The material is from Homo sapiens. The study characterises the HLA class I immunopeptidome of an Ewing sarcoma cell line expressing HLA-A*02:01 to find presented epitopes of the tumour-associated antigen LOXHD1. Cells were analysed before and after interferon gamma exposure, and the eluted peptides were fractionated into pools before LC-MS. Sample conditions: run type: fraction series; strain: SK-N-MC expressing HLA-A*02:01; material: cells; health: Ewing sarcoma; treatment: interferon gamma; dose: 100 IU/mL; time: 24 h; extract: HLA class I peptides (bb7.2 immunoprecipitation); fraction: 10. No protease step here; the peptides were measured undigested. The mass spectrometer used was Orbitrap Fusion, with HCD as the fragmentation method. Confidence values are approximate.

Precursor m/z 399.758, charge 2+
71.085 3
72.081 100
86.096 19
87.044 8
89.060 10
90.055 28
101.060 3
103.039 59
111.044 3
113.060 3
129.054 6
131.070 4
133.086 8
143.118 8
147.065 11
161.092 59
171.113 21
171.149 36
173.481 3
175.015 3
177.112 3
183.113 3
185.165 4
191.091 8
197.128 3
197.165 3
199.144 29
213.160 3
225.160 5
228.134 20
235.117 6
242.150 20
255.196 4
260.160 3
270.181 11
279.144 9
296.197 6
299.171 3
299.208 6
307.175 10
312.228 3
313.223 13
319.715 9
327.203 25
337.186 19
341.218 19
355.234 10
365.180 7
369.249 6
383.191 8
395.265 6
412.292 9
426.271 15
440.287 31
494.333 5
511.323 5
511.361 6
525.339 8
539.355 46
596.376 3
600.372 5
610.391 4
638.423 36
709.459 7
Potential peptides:
1. VVIGAVVAA | 0.99
Modified residues: none
Calculated monoisotopic mass: 797.5011 Da
Bonds covered: 7 of 8
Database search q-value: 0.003
Protein match: HLA class I histocompatibility antigen, B alpha chain (HLA-B, P01889)
Residues: 321-329
Protein's organism: Homo sapiens
Order not fixed by the main ion series: none
Identified fragments: {"72.08": "imm. V", "86.10": "imm. L/I", "90.06": "y1", "143.12": "IG-CO internal", "161.09": "y2", "171.11": "IG internal", "171.15": "a2", "185.17": "VI-CO internal", "199.14": "b2", "213.16": "VI internal", "228.13": "GAV internal", "242.15": "y3-H2O", "260.16": "y3", "270.18": "VIG internal", "312.23": "b3", "327.20": "GAVV internal", "341.22": "y4-H2O", "369.25": "b4", "412.29": "a5", "440.29": "b5", "511.36": "a6", "539.36": "b6", "600.37": "y7", "638.42": "b7", "709.46": "b8"}